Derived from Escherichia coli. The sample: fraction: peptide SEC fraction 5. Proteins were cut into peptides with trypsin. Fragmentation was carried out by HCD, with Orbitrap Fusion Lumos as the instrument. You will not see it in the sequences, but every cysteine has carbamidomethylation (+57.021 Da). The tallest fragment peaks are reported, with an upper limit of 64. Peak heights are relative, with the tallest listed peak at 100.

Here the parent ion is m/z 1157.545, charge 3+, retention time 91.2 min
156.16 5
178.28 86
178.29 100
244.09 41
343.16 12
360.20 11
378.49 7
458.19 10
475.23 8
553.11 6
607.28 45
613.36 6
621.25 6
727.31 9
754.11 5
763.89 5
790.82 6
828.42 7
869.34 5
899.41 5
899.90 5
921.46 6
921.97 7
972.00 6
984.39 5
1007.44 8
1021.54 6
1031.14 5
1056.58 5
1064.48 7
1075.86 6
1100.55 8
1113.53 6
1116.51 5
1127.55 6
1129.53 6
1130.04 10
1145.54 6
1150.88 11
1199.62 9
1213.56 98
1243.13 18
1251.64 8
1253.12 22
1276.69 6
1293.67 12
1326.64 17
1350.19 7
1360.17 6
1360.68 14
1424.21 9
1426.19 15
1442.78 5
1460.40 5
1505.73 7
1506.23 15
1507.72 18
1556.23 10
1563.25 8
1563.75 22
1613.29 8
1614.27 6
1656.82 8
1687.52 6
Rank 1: DQVDYMDVSTQQVVSVGASLIPFLEHDDANR + a sodium ion in place of a proton (+21.982 Da) (site open), 40%
Measured neutral mass: 3469.613 Da
Annotation: 244.09 is b(2), 343.16 is b(3), 360.20 is y(3), 458.19 is b(4), 475.23 is y(4), 607.28 is y(10)++, 621.25 is b(5), 727.31 is y(6), 763.89 is y(13)++, 1116.51 is y(9), 1213.56 is y(10), 1326.64 is y(11), 1360.17 is y(25)++, 1360.68 is y(25)++ iso1, 1556.23 is b(28)++, 1614.27 is y(29)++